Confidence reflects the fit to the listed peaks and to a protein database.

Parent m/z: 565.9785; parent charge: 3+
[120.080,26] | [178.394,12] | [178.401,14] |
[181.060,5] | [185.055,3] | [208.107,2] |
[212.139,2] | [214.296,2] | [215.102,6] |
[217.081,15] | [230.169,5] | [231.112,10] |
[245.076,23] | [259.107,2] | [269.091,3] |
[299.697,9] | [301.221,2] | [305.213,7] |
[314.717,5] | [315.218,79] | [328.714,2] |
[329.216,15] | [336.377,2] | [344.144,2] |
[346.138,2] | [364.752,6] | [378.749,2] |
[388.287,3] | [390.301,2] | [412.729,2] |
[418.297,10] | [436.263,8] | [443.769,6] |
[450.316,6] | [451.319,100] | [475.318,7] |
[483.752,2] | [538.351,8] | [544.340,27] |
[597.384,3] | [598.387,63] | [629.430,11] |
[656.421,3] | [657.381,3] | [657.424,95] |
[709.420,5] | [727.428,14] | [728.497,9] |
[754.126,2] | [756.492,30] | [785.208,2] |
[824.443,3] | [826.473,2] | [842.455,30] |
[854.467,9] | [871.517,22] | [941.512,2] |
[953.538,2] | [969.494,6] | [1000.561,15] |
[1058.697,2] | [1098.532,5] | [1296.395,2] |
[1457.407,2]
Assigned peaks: {"y1 +K[+304.2071]": 451.319, "y2 +F": 598.387, "y2++": 299.697, "y3 +E": 727.428, "y4 +D": 842.455, "b1 +[+304.2071]-L": 418.297, "b2 +G": 475.318, "b5 +S[+79.9663]LV": 854.467, "b6 +D": 969.494, "b7 +E": 1098.532, "y3-H2O": 709.420, "y4-H2O": 824.443, "y4-H2O++": 412.729, "b3-H3PO4": 544.340, "b4-H3PO4": 657.424, "b5-H3PO4": 756.492, "b6-H3PO4": 871.517, "b7-H3PO4": 1000.561, "a1": 390.301, "a5": 826.473, "internal VD": 215.102, "internal DE-CO": 217.081, "internal DE": 245.076, "internal VDE": 344.144, "imm(F)": 120.080, "intact tag": 305.213}
Top candidate: [+304.2071]-LGS[+79.9663]LVDEFK[+304.2071], 0.99
Mods: a TMTpro tag on the N-terminus, phosphorylation on S3 and a TMTpro tag on K9
Molecular formula: C62[13C]14H125N12[15N]4O24P
Theoretical neutral mass: 1694.9141 Da
Matched intensity: 68%
Protein match: X-ray repair cross-complementing protein 6 (XRCC6, P12956)
Residues: 518-526
Measured neutral mass: 1694.914 Da

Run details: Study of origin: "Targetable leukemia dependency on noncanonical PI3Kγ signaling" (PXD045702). The material is from Homo sapiens. The study examines the dependency of acute leukemia cells on noncanonical PI3Kγ signaling, including PAK1 as a substrate, and the effects of the PI3Kγ inhibitor eganelisib. These runs are two injections of one TMTpro-18plex multiplexed phosphopeptide-enriched sample, so the conditions are mixed within each run. Conditions of this sample: extract: phosphopeptide enrichment (Fe-NTA). Protease: trypsin. For these measurements the instrument was Orbitrap Fusion Lumos and fragmentation was done by HCD.